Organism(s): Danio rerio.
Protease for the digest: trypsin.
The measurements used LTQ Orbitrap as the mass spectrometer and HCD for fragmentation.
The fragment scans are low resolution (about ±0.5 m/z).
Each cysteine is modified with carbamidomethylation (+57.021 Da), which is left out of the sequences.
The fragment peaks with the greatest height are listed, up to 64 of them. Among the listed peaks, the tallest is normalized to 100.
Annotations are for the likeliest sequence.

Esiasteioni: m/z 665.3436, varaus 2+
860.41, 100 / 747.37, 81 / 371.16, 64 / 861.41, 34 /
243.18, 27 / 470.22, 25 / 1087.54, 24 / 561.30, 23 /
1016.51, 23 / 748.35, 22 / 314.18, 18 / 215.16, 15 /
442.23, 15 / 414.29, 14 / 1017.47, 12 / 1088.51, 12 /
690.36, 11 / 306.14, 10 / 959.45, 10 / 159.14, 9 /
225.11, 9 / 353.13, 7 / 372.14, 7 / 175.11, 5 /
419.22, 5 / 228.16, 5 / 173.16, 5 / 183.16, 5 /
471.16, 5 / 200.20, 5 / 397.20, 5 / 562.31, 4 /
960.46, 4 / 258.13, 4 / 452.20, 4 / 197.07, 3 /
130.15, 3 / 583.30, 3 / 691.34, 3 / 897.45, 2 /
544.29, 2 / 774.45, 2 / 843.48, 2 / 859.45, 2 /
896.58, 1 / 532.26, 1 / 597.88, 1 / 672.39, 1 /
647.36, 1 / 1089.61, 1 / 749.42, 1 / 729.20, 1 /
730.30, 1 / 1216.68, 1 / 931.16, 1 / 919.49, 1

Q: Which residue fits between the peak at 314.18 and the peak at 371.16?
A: The gap amounts to 56.98; the matching residue is glycine (G) at residue mass 57.02.

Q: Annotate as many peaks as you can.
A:
m/z 860.41: y8
m/z 747.37: y7
m/z 371.16: b4
m/z 861.41: y8+i
m/z 243.18: b2
m/z 470.22: b5
m/z 1087.54: y11
m/z 561.30: y5
m/z 1016.51: y10
m/z 748.35: y7+i
m/z 314.18: b3
m/z 215.16: a2
m/z 442.23: a5
m/z 414.29: y4
m/z 1017.47: y10+i
m/z 1088.51: y11+i
m/z 690.36: y6
m/z 959.45: y9
m/z 225.11: b2-H2O
m/z 353.13: b4-H2O
m/z 372.14: b4+i
m/z 175.11: y1
m/z 228.16: y2-H2O
m/z 471.16: b5+i
m/z 397.20: y4-NH3
m/z 562.31: y5+i
m/z 960.46: y9+i
m/z 452.20: b5-H2O
m/z 583.30: b6
m/z 691.34: y6+i

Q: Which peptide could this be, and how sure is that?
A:
1. [Acetyl]-AEAGVLGEFPAAR (prob. 0.85)